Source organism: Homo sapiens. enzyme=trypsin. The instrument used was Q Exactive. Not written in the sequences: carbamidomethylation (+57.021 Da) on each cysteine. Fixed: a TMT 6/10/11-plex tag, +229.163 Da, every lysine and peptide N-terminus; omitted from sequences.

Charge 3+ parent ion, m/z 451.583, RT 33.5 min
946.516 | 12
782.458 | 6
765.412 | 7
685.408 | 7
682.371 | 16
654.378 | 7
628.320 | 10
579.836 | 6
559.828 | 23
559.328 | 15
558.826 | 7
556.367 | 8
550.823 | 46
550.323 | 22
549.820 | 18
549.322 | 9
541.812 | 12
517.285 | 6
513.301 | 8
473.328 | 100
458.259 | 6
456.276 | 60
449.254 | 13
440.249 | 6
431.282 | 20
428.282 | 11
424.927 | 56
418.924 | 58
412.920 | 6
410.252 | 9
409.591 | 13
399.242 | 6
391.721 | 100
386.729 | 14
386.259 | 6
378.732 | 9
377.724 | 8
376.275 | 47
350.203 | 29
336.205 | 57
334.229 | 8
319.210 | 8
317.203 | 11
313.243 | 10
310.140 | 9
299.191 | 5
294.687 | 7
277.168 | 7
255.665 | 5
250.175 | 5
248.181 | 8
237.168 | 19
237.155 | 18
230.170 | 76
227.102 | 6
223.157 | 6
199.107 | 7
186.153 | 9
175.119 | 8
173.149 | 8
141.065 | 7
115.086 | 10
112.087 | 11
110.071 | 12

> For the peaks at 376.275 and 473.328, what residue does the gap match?
Measured gap 97.053 versus residue mass 97.053: a match to proline (P).

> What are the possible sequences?
SRPET[+79.9663]PK
Reliability: 99%
Runners-up: none in contention

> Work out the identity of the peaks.
R-NH3 immonium	112.087
int. PE-CO	199.107
int. PE	227.102
cleaved tag	230.170
b2²⁺	237.155
y2²⁺	237.168
b3-NH3²⁺	277.168
b1	317.203
b4²⁺	350.203
y1	376.275
b5-H3PO4²⁺	391.721
parent-H3PO4³⁺	418.924
b6-H3PO4²⁺	440.249
b2-NH3	456.276
y2	473.328
y3-H3PO4	556.367
b4-NH3	682.371
y4-H3PO4	685.408
y5-H3PO4	782.458

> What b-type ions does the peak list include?
b1, b2 and b4.